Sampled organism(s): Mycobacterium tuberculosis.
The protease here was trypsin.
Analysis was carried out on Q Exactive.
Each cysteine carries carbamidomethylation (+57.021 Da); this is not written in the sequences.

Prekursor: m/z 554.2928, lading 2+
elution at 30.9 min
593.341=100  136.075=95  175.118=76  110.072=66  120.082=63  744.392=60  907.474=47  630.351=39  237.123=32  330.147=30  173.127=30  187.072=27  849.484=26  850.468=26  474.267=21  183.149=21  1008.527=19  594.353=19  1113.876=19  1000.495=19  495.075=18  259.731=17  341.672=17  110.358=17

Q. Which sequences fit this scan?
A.
  VTYNGVEIGR | high

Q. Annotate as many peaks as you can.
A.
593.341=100[n/a]  136.075=95[immonium Y]  175.118=76[y_1]  110.072=66[n/a]  120.082=63[n/a]  744.392=60[y_7]  907.474=47[y_8]  630.351=39[y_6]  237.123=32[n/a]  330.147=30[n/a]  173.127=30[a_2]  187.072=27[n/a]  849.484=26[n/a]  850.468=26[n/a]  474.267=21[y_4]  183.149=21[n/a]  1008.527=19[y_9]  594.353=19[n/a]  1113.876=19[n/a]  1000.495=19[n/a]  495.075=18[n/a]  259.731=17[n/a]  341.672=17[n/a]  110.358=17[n/a]